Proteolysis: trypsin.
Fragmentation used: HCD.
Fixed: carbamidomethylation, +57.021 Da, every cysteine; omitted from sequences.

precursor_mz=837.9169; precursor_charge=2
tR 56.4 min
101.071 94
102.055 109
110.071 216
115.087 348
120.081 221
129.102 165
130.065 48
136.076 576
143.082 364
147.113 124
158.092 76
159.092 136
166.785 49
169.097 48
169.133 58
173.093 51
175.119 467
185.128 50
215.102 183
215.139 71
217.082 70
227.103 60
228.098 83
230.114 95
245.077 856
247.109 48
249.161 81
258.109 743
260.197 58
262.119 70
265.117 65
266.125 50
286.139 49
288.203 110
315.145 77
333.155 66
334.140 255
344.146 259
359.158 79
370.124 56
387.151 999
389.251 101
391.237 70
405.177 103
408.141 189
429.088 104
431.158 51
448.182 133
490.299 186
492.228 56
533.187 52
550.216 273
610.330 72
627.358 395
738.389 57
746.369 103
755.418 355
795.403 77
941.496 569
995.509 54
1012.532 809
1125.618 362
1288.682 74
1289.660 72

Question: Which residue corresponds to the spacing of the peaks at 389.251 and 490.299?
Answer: The difference is 101.048, which corresponds to threonine (T), residue mass 101.048.

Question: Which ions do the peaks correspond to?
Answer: {"175.12": "y1 +R", "288.20": "y2 +L", "389.25": "y3 +T", "490.30": "y4 +T", "627.36": "y5 +H", "755.42": "y6 +Q", "941.50": "y7 +W", "1012.53": "y8 +A", "1125.62": "y9 +L", "1288.68": "y10 +Y", "143.08": "b1 +(carb)-V", "258.11": "b2 +D", "387.15": "b3 +E", "550.22": "b4 +Y", "158.09": "y1-NH3", "610.33": "y5-NH3", "738.39": "y6-NH3", "995.51": "y8-NH3", "115.09": "a1", "230.11": "a2", "359.16": "a3", "185.13": "internal-LA", "215.14": "internal-TL", "217.08": "internal-DE-CO", "245.08": "internal-DE", "266.13": "internal-QH", "315.15": "internal-WQ", "408.14": "internal-DEY", "101.07": "immonium Q", "102.06": "immonium E", "110.07": "immonium H", "136.08": "immonium Y", "159.09": "immonium W"}

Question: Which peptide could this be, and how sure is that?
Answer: (carb)-VDEYLAWQHTTLR (0.99)

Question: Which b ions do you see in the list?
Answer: b1, b2, b3 and b4.

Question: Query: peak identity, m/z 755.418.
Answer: The signal at m/z 755.418 corresponds to y6, namely the last 6 residues (QHTTLR), charge 1+.

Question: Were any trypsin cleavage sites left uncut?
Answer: It has none.

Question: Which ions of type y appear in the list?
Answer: y1, y2, y3, y4, y5, y6, y7, y8, y9 and y10.